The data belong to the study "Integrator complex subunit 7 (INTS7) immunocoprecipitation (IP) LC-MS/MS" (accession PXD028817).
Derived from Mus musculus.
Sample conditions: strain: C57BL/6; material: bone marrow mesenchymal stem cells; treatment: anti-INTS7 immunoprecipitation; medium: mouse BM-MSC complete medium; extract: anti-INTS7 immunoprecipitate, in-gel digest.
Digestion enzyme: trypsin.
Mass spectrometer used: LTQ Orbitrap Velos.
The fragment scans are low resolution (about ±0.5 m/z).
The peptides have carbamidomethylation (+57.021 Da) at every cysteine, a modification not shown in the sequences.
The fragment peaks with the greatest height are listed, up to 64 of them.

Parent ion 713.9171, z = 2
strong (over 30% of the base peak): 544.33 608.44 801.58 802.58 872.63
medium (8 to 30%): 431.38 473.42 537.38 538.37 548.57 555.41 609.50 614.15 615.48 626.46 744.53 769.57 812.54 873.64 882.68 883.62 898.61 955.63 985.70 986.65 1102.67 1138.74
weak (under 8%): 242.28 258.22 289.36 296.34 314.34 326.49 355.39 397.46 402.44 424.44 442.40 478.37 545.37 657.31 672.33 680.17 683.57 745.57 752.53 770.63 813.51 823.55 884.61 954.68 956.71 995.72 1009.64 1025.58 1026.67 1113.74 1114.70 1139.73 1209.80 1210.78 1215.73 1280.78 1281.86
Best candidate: QLAELAGSRGRLR
Estimated probability: 0.99
Also possible: n/a
Mods: none
Explained intensity: 56%
Species: Mus musculus
Matched peaks: [(744.53, "y6"), (801.58, "y7"), (872.63, "y8"), (985.70, "y9"), (242.28, "b2"), (442.40, "b4"), (555.41, "b5"), (626.46, "b6"), (683.57, "b7"), (1139.73, "b11"), (1280.78, "y12-H2O"), (296.34, "b3-NH3"), (424.44, "b4-H2O"), (537.38, "b5-H2O"), (608.44, "b6-H2O"), (752.53, "b8-H2O"), (898.61, "a9"), (955.63, "a10"), (609.50, "b6-H2O M+1"), (745.57, "y6 M+1"), (802.58, "y7 M+1"), (873.64, "y8 M+1"), (986.65, "y9 M+1")]